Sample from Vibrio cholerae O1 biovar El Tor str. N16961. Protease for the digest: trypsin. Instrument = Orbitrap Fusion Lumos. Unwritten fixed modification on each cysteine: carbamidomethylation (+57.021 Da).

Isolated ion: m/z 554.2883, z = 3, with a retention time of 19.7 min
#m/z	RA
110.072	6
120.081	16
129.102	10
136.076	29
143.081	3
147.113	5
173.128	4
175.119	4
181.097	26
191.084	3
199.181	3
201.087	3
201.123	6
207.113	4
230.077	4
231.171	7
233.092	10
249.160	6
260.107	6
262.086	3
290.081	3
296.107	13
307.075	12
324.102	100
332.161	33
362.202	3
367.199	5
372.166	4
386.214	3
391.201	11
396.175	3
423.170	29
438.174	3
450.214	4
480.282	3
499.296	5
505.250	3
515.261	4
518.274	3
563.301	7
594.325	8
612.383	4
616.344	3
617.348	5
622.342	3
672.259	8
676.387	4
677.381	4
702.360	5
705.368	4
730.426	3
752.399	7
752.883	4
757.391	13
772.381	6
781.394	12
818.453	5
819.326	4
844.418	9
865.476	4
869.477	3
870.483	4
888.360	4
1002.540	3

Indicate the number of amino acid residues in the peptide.
Residue count: 16.

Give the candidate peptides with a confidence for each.
- VGTCAGLHIYNLGTGK - near certain

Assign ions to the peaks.
110.072 imm(H)
129.102 a2
136.076 imm(Y)
147.113 y1
362.202 y4
622.342 y12²⁺
702.360 y13²⁺
752.399 y7
752.883 y14²⁺
772.381 y15-H2O²⁺
781.394 y15²⁺
865.476 y8
1002.540 y9
Another precursor seems to contribute: LKQEQELLIIQM(ox)R/3 at m/z 553.32, with y1 175.119, y3 450.214, y4 563.301, y5 676.387, b7 869.477